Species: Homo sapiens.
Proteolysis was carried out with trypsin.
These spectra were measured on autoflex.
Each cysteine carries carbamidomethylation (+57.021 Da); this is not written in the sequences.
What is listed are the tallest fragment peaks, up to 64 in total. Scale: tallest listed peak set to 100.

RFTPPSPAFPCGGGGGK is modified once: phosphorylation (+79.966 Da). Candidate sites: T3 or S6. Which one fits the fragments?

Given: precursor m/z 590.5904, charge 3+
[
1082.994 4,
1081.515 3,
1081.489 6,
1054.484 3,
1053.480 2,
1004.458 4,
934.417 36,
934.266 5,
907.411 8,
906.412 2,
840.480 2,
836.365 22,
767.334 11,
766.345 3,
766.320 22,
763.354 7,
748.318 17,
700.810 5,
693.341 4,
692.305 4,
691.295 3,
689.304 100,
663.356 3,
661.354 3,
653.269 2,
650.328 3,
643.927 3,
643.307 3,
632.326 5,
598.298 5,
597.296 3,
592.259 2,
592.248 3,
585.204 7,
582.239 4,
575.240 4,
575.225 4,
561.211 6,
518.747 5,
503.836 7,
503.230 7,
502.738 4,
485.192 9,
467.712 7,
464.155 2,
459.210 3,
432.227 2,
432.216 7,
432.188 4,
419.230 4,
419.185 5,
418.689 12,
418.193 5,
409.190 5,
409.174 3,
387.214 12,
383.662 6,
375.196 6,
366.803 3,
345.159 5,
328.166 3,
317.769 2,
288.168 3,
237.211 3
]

Localization to T3 is in line with b3 at 485.192, b4 at 582.239 and y14^2+ at 643.307; localization to S6 is not. RFT[Phospho]PPSPAFPCGGGGGK, with T3 as the site.

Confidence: 99%
Identified fragments: 345.16 = y8^2+, 375.20 = y5, 383.66 = b6^2+, 387.21 = b3-H3PO4, 418.69 = y9^2+, 432.19 = b7^2+, 432.22 = y6, 467.71 = b8^2+, 485.19 = b3, 502.74 = y11^2+, 575.23 = y7-NH3, 582.24 = b4, 592.25 = y7, 643.31 = y14^2+, 689.30 = y8, 748.32 = b6-H2O, 763.35 = b16-H3PO4^2+, 766.32 = b6, 836.37 = y9, 907.41 = y10, 934.42 = b8, 1004.46 = y11, 1081.49 = b9